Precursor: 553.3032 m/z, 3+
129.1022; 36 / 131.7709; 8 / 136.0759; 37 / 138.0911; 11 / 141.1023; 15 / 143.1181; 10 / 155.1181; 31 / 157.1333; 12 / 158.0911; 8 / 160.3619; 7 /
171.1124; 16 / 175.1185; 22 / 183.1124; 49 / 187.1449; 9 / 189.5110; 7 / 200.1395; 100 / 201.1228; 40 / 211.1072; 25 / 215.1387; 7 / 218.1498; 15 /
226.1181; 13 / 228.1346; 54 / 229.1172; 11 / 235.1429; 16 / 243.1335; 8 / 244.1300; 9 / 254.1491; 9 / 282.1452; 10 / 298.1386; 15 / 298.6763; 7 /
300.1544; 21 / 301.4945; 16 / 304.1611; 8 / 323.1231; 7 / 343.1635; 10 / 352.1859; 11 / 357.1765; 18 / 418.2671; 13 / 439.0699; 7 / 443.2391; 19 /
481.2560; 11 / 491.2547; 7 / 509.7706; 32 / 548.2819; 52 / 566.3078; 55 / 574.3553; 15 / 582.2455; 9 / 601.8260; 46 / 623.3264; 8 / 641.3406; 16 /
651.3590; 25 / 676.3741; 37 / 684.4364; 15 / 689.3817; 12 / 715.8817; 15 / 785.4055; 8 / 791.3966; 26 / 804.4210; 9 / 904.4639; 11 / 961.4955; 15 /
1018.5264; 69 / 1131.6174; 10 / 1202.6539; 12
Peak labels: internal-VA-CO = 143.1181, y1-NH3 = 158.0911, internal-VA = 171.1124, y1 = 175.1185, a2 = 200.1395, internal-EV-CO = 201.1228, b2-NH3 = 211.1072, internal-LE-CO = 215.1387, b2 = 228.1346, internal-EV = 229.1172, internal-LE = 243.1335, internal-DK = 244.1300, internal-EVA-H2O = 282.1452, internal-EVA = 300.1544, internal-GGLD = 343.1635, b3 = 357.1765, y9++ = 481.2560, y4 = 491.2547, y10++ = 509.7706, y5 = 548.2819, y11++ = 566.3078, y12++ = 601.8260, y13++ = 651.3590, y6 = 676.3741, y14++ = 715.8817, y7 = 791.3966, y9 = 961.4955, y10 = 1018.5264, y11 = 1131.6174, y12 = 1202.6539
Sequence: NLEVALGGLDKGSQTR (99%)
Modifications: none
Molecular formula: C69H120N22O25
Monoisotopic mass: 1656.8795 Da
Backbone bonds with an ion: 11 of 15
Neutral mass: 1656.888 Da
Likely interfering peptide: KWGAPTITNDGVSIAK/3 at m/z 553.30, with y2 = 218.1498, y4 = 418.2671, b4 = 443.2391, y6 = 574.3553, b6 = 641.3406, y7 = 689.3817

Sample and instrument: The sample derives from Streptomyces peucetius subsp. caesius. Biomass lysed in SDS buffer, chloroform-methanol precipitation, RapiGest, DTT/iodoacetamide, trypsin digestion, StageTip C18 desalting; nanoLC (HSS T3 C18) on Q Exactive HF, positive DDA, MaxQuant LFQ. Protease used: trypsin. Peptides were fragmented with HCD and the spectra were recorded on Q Exactive HF.